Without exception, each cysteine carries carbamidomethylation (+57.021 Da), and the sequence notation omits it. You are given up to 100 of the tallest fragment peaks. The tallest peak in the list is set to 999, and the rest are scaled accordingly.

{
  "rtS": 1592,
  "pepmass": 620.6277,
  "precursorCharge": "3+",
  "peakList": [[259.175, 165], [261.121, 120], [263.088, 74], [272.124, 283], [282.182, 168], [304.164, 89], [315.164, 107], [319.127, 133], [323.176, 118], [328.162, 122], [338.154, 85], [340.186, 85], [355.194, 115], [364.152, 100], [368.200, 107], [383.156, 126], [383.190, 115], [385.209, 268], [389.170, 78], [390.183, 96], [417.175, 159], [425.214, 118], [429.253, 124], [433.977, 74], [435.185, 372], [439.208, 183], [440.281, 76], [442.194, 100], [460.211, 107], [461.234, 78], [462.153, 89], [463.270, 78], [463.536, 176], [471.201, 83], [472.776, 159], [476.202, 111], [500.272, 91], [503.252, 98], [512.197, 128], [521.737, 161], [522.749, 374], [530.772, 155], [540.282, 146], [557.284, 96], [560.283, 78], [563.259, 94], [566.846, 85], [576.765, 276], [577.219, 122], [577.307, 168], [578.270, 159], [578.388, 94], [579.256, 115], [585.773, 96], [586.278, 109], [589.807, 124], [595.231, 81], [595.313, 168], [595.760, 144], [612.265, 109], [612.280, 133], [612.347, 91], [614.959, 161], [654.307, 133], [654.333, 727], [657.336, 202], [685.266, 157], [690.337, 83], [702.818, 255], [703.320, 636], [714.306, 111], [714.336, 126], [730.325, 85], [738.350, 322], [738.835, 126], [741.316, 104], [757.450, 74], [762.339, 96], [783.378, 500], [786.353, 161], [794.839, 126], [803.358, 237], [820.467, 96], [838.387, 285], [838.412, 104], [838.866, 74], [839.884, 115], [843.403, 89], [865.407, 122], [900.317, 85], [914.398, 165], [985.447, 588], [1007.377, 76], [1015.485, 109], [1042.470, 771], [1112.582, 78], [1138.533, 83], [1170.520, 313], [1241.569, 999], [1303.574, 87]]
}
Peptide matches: {"ALAEAYAQGAMEGGHEVR": "99%"}
Mods: none; Bonds covered: 11 of 17; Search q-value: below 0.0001; Taxon: Caulobacter vibrioides; Residues the ladder does not order: A1-L2, A3-E4, H15-R18
Assigned peaks:
540.282,y4
654.333,y6
783.378,y7
914.398,y8
985.447,y9
1042.470,y10
521.737,y10^2+
1170.520,y11
585.773,y11^2+
1241.569,y12
702.818,y13^2+
738.350,y14^2+
838.387,y16^2+
385.209,b4
690.337,b7
383.190,y7-18^2+
576.765,y11-18^2+
612.280,y12-18^2+
1303.574,b14-17
614.959,parent-17^3+
272.124,internal AEA
328.162,internal AQGA
364.152,internal EAY
435.185,internal AEAY
586.278,y11^2+ isotope

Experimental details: Sample organism: Caulobacter vibrioides NA1000. Conditions of this sample: strain: NA1000; medium: PYE. Digestion of the proteins employed trypsin. Measurements were performed with timsTOF Pro as the instrument.